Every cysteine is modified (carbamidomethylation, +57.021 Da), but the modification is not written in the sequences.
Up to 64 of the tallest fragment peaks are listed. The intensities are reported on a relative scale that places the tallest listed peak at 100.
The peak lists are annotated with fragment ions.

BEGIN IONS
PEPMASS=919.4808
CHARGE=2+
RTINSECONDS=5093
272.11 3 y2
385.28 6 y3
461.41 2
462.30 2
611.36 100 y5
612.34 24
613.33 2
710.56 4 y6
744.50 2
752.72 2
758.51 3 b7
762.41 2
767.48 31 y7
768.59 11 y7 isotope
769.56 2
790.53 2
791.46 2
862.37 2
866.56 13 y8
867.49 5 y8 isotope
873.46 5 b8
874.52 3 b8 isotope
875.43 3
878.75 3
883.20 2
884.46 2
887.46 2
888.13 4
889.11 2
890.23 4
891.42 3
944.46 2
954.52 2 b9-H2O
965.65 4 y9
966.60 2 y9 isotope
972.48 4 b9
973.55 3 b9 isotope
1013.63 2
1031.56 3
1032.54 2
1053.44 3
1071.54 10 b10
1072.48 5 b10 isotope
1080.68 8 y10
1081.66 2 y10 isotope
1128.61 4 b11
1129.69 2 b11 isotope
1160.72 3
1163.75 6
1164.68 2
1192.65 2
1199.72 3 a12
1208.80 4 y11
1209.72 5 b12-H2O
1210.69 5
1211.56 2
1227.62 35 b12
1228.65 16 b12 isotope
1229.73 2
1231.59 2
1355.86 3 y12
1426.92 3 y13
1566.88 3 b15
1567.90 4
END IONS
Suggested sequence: PVSQAM[+15.9949]QDVVGVPEIPR
Probability: 0.99
Formula: C79H132N22O26S | Theoretical neutral mass: 1836.9404 Da | Mass error: +3.6 ppm | Backbone bonds with an ion: 11 of 16 | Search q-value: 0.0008

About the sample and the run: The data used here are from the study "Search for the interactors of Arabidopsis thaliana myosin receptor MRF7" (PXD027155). Derived from Arabidopsis thaliana. Conditions of this sample: strain: Col-0; material: whole seedlings; genotype: overexpression of GFP-ΔMRF7 (lacking DUF593); treatment: GFP-Trap pull-down; time: 2 weeks; medium: half-strength MS agar; extract: GFP-Trap co-immunoprecipitate, in-gel trypsin digest. The protease used was trypsin. MS2 spectra: CID, acquired on LTQ Orbitrap Velos. The fragment scans are low resolution (about ±0.5 m/z).